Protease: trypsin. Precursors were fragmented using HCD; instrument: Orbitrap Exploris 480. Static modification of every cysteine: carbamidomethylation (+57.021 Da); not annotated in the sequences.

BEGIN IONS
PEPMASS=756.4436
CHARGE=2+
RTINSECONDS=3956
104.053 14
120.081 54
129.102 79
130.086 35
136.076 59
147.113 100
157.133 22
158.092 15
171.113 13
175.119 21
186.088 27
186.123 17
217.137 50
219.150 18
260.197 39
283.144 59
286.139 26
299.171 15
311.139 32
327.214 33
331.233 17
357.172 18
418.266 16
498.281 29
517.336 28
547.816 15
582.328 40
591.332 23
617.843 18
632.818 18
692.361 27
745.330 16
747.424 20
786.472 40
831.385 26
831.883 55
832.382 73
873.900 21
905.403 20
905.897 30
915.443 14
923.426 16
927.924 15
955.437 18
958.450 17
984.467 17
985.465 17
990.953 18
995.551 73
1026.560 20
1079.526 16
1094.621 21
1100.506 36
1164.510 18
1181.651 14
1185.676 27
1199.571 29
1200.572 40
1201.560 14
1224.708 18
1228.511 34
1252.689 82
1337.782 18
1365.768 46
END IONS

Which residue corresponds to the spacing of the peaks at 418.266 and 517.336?
The gap is 99.070, which matches valine (V), residue mass 99.068.

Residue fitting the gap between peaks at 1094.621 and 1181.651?
A difference of 87.030 is observed; it matches serine (S), residue mass 87.032.

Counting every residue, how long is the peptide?
14 amino acid residues.

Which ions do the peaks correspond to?
129.102 y1-H2O
130.086 y1-NH3
147.113 y1
171.113 b2
260.197 y2
327.214 b3
331.233 y3
418.266 y4
498.281 b9^2
517.336 y5
547.816 b10^2
582.328 b11-H2O^2
591.332 b11^2
617.843 b12-H2O^2
995.551 b9
1094.621 b10
1181.651 b11
1185.676 y11
1252.689 b12
1337.782 a13
1365.768 b13

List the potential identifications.
IGRPITLEDVSAIK
How sure: 0.99

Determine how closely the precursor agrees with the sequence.
From the calculated m/z, 756.4432, an error of +0.5 ppm follows.

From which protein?
Nucleoside kinase (DWW10_12305, A0A412Y7U8, Bacteroides intestinalis), residues 112 to 125 (other genes whose proteins hold it: 2).

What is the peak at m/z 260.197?
m/z 260.197 is assigned as y2, that is, the last 2 residues (IK), charge 1+.